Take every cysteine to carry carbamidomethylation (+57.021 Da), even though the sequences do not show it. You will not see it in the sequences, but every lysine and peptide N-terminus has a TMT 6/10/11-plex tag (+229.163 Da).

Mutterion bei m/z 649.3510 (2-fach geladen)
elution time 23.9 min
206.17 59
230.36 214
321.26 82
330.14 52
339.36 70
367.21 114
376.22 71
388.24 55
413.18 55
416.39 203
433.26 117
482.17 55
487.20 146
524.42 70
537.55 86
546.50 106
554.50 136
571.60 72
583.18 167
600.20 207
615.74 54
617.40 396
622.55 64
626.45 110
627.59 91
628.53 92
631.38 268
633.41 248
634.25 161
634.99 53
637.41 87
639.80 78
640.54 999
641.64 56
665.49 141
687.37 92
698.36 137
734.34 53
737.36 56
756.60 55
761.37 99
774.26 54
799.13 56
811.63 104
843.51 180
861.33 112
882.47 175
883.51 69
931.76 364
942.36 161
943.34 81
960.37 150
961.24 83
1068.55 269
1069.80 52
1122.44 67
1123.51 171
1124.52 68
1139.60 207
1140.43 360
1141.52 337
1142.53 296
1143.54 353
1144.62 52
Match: GEALSSSVYR
P(correct): 99%
Competing matches: nothing close
Theoretical neutral mass: 1296.6877 Da
Precursor mass error: -0.2 ppm
Cleavages seen: 8 of 9
Species: Mus musculus
Neutral mass: 1296.687 Da
Order taken from the database: G1-E2
What each peak is: 524.42: y4; 698.36: y6; 882.47: y8; 416.39: b2; 487.20: b3; 600.20: b4; 687.37: b5; 774.26: b6; 861.33: b7; 960.37: b8; 1123.51: b9; 843.51: b7-18; 942.36: b8-18; 388.24: a2; 640.54: prec-18^2+; 883.51: y8 isotope; 943.34: b8-18 isotope; 961.24: b8 isotope; 1124.52: b9 isotope

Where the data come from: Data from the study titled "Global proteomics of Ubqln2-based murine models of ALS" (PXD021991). Species listed for the study: Homo sapiens and Mus musculus. Conditions of this sample: material: hippocampus; tmt channels: Ubqln2 knockout and wild type littermates mixed; method: TMT10-plex SPS-MS3, Orbitrap Fusion; fraction: 2. The protease here was trypsin. Frag. method: CID. Low-resolution MS/MS; allow 0.5 m/z on fragment masses.